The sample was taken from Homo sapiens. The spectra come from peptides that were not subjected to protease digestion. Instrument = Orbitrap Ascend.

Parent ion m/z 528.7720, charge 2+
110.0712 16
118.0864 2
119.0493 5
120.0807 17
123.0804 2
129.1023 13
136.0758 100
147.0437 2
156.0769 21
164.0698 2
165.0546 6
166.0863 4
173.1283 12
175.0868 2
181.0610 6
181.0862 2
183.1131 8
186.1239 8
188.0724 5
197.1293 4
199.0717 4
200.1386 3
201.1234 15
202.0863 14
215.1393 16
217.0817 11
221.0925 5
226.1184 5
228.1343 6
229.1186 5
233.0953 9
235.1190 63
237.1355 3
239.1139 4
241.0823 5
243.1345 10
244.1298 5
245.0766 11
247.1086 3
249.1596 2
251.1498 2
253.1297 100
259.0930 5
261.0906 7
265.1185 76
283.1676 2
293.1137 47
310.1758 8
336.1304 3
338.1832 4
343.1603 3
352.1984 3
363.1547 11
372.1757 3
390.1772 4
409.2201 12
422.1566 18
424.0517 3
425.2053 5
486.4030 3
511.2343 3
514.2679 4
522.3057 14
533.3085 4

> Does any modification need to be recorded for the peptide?
No modification to report.

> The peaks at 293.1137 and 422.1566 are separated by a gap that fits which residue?
The gap is 129.0429, which matches glutamate (E), residue mass 129.0426.

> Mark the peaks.
156.08: y1 +H | 253.13: y2 +P | 352.20: y3 +V | 409.22: y4 +G | 522.31: y5 +L | 293.11: b2 +YE | 422.16: b3 +E | 235.12: y2-H2O | 265.12: a2 | 197.13: internal VP | 215.14: internal EI-CO | 241.08: internal EE-H2O | 243.13: internal EI | 259.09: internal EE | 372.18: internal EEI | 110.07: H immonium | 136.08: Y immonium

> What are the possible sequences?
YEEILGVPH (0.99)